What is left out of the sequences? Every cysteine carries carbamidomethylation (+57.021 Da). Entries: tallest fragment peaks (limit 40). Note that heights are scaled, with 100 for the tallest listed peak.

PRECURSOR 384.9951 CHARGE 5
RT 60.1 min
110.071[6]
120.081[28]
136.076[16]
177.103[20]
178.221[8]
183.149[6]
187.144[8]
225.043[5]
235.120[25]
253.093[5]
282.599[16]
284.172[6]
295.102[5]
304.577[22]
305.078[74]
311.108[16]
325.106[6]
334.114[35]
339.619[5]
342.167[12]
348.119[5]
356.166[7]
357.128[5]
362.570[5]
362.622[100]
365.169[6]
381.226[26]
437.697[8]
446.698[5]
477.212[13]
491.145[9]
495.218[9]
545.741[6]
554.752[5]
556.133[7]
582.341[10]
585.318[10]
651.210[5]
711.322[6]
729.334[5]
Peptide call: ELHDPHYFSPIGFPHK (prob. 0.90)
Formula: C92H125N23O23
Calculated mass: 1919.9319 Da
Precursor error: +3.8 ppm
Matched intensity: 27%
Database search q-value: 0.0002
Fragment ions: 284.172 -> y2+ | 381.226 -> y3+ | 585.318 -> y5+ | 495.218 -> b4+ | 729.334 -> b6+ | 365.169 -> b6++ | 446.698 -> b7++ | 477.212 -> b4-H2O+ | 711.322 -> b6-H2O+ | 356.166 -> b6-H2O++ | 437.697 -> b7-H2O++ | 554.752 -> b9-H2O++ | 110.071 -> imm H | 120.081 -> imm F | 136.076 -> imm Y

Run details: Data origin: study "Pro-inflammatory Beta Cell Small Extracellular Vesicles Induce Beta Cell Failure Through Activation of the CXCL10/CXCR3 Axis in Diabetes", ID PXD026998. The material is from Mus musculus. The sample: strain: MIN6; material: small extracellular vesicles from beta cells. The protein sample was treated with trypsin for digestion. Instrument: Orbitrap Fusion Lumos, HCD.